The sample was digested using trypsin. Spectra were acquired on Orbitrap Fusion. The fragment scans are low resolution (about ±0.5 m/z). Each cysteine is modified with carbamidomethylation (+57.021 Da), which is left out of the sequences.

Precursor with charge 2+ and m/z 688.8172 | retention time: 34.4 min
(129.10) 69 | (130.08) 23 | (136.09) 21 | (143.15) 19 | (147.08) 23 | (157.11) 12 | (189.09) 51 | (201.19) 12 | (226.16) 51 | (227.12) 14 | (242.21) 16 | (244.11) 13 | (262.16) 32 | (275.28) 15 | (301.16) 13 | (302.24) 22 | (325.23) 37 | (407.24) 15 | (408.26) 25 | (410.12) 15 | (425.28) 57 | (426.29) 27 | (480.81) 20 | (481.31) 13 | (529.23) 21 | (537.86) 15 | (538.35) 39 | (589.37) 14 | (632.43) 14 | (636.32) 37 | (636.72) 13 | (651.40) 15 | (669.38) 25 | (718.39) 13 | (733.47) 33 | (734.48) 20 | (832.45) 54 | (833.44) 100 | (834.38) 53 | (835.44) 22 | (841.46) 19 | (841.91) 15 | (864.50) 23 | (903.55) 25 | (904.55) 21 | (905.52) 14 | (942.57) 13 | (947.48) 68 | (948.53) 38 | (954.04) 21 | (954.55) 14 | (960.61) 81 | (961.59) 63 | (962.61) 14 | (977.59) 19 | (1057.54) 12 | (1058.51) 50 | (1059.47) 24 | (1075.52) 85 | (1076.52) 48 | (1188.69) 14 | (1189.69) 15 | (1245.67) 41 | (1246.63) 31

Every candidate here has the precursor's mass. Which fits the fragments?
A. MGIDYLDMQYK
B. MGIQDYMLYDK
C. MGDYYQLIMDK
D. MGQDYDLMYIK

Option B. The counts of b and y ions that match are 9 for A, 12 for B, 5 for C and 5 for D.

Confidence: firm
Peak identities:
147.08 y1
262.16 y2
425.28 y3
538.35 y4
669.38 y5
832.45 y6
947.48 y7
1075.52 y8
1188.69 y9
1245.67 y10
189.09 b2
302.24 b3
129.10 y1-H2O
244.11 y2-H2O
407.24 y3-H2O
408.26 y3-NH3
651.40 y5-H2O
1057.54 y8-H2O
136.09 Y immonium
948.53 y7 isotope
1076.52 y8 isotope
1246.63 y10 isotope